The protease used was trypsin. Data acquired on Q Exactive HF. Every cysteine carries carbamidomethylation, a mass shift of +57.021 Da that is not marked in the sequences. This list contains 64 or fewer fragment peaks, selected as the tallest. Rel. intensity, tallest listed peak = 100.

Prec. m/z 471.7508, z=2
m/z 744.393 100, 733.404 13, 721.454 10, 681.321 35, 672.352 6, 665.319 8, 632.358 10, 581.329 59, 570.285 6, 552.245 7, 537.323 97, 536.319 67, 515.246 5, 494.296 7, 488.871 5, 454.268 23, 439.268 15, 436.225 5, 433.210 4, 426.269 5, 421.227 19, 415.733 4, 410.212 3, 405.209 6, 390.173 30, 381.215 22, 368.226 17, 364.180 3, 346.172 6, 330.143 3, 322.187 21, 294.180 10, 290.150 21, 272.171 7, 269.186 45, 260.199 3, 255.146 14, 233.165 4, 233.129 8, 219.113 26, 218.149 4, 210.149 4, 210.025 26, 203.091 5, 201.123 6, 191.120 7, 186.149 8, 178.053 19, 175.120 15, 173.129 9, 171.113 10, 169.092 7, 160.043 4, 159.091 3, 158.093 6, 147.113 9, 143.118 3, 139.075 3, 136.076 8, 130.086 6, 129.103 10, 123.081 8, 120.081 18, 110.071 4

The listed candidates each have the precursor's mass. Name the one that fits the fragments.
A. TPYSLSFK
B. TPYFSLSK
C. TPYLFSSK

Candidate A. b and y ions with a match: 7 for A, 4 for B and 4 for C.

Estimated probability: 0.99
Identified fragments:
744.393	y6
581.329	y5
381.215	y3
421.227	y7++
120.081	imm F
171.113	a2
129.103	y1-H2O
294.180	y2
147.113	y1
136.076	imm Y
494.296	y4
130.086	y1-NH3